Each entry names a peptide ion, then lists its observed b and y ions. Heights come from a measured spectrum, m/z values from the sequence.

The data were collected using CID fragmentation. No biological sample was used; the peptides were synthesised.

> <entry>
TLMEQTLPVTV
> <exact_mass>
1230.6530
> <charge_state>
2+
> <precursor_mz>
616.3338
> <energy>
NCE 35
Product m/z  I  Ion
215.139  157  b2
219.134  163  y2
318.202  35  y3
346.180  19  b3
415.255  916  y4
475.222  90  b4
528.339  294  y5
603.281  55  b5
629.387  36  y6
704.328  55  b6
757.445  151  y7
817.412  999  b7
886.488  12  y8
914.465  51  b8
1013.534  290  b9
1017.529  226  y9
1114.581  691  b10
1130.613  7  y10

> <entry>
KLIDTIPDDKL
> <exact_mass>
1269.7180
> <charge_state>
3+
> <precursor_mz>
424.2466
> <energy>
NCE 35
Product m/z  I  Ion
132.102  9  y1
178.139  1  b3++
188.116  1  y3++
242.186  4  b2
260.197  2  y2
294.155  999  y5++
342.718  484  b6++
350.697  7  y6++
355.270  17  b3
375.224  6  y3
391.245  11  b7++
401.221  11  y7++
458.735  13  y8++
470.297  5  b4
490.251  10  y4
506.271  1  b9++
515.277  1  y9++
570.319  39  b10++
571.345  289  b5
587.304  829  y5
684.429  397  b6
700.388  2  y6
781.482  1  b7
801.435  1  y7
896.509  1  b8
1011.536  1  b9

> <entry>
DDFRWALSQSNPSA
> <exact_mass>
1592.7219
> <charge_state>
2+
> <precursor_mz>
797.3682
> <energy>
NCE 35
Product m/z  I  Ion
274.140  287  y3
378.130  5  b3
388.183  75  y4
452.719  72  b7++
475.215  62  y5
496.235  95  b8++
534.231  131  b4
560.265  27  b9++
603.273  144  y6
660.802  122  b11++
682.341  234  y12++
690.305  844  y7
709.328  349  b12++
720.310  280  b5
739.855  228  y13++
752.844  999  b13++
791.347  53  b6
874.427  90  y9
904.431  738  b7
991.463  208  b8
1060.506  129  y10
1119.522  327  b9
1206.554  160  b10
1216.607  5  y11
1320.597  931  b11
1363.675  7  y12

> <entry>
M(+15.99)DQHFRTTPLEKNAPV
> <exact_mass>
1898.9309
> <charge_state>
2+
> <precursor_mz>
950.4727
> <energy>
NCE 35
Product m/z  I  Ion
286.176  1  y3
391.128  7  b3
400.219  3  y4
484.774  4  y9++
517.230  1  b8++
528.187  75  b4
528.314  75  y5
535.298  1  y10++
622.298  15  b10++
657.357  27  y6
675.255  22  b5
686.819  104  b11++
686.883  104  y12++
750.867  103  b12++
755.412  31  y13++
770.441  5  y7
807.888  160  b13++
819.442  307  y14++
831.357  17  b6
843.407  999  b14++
867.493  105  y8
876.955  2  y15++
891.933  48  b15++
932.404  124  b7
968.541  12  y9
1033.452  145  b8
1069.589  9  y10
1130.505  1  b9
1225.690  29  y11
1243.589  70  b10
1372.631  120  b11
1372.758  120  y12
1500.726  25  b12
1509.817  7  y13
1614.769  6  b13
1637.876  1  y14
1685.806  16  b14

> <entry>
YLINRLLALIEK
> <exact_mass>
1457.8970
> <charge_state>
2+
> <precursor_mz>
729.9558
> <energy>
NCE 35
Product m/z  I  Ion
276.155  157  y2
277.155  57  b2
387.237  26  b6++
389.239  216  y3
390.239  39  b3
400.268  28  y7++
478.319  33  y8++
479.298  140  b8++
502.324  194  y4
504.282  60  b4
535.840  127  b9++
573.361  297  y5
592.382  222  b10++
648.424  153  y11++
656.903  50  b11++
660.383  125  b5
686.445  382  y6
773.467  83  b6
799.529  86  y7
886.551  460  b7
955.630  67  y8
957.588  566  b8
1069.673  143  y9
1070.672  924  b9
1182.757  96  y10
1183.756  999  b10
1295.841  16  y11
1312.799  611  b11

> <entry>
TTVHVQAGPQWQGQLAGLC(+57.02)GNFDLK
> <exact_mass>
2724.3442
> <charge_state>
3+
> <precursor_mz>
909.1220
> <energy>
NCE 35
Product m/z  I  Ion
260.197  17  y2
261.650  2  y4++
302.171  4  b3
318.671  5  y5++
333.682  4  b6++
375.224  47  y3
427.197  32  y7++
439.230  23  b4
446.238  48  b9++
483.739  12  y8++
510.267  52  b10++
512.250  26  y9++
522.292  54  y4
538.298  37  b5
547.769  47  y10++
603.307  72  b11++
604.311  62  y11++
636.335  61  y5
666.357  72  b6
667.336  119  b12++
668.340  53  y12++
693.357  273  y6
696.851  107  y13++
737.394  109  b7
759.876  209  b14++
760.880  223  y14++
794.416  111  b8
816.418  761  b15++
853.387  688  y7
891.468  859  b9
917.949  18  y16++
936.989  369  b18++
966.471  253  y8
966.475  253  y17++
994.986  19  y18++
1019.527  197  b10
1023.493  999  y9
1045.516  90  b20++
1094.530  647  y10
1094.534  647  y20++
1102.537  158  b21++
1205.606  74  b11
1207.614  170  y11
1233.585  202  b23++
1312.656  39  y24++
1333.665  59  b12
1335.673  51  y12
1390.686  21  b13
1392.694  129  y13
1518.745  30  b14
1520.753  28  y14
1631.829  9  b15
1702.866  14  b16
1872.972  7  b18

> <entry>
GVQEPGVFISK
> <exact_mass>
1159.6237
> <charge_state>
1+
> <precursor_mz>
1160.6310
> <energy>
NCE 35
Product m/z  I  Ion
347.229  7  y3
414.198  6  b4
494.297  180  y4
511.251  11  b5
568.273  11  b6
593.366  25  y5
650.387  30  y6
667.341  98  b7
747.440  999  y7
814.409  139  b8
876.483  79  y8
927.493  232  b9
1004.541  40  y9
1014.525  98  b10
1103.609  3  y10

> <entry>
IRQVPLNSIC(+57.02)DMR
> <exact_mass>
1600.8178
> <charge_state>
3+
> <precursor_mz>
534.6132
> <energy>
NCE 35
Product m/z  I  Ion
175.119  75  y1
199.629  50  b3++
211.097  39  y3++
249.163  39  b4++
270.192  27  b2
291.112  67  y4++
297.690  126  b5++
306.159  246  y2
347.654  123  y5++
354.232  170  b6++
391.170  112  y6++
398.251  78  b3
411.253  230  b7++
421.186  132  y3
448.192  195  y7++
454.769  303  b8++
497.319  704  b4
504.734  73  y8++
511.311  598  b9++
553.260  286  y9++
581.217  999  y4
591.327  220  b10++
594.372  51  b5
602.794  42  y10++
648.840  123  b11++
666.824  40  y11++
694.301  190  y5
707.456  211  b6
714.360  111  b12++
744.874  49  y12++
781.333  149  y6
821.499  117  b7
895.376  114  y7
908.531  67  b8
1008.460  3  y8
1021.615  15  b9
1105.513  5  y9
1181.646  1  b10
1296.673  1  b11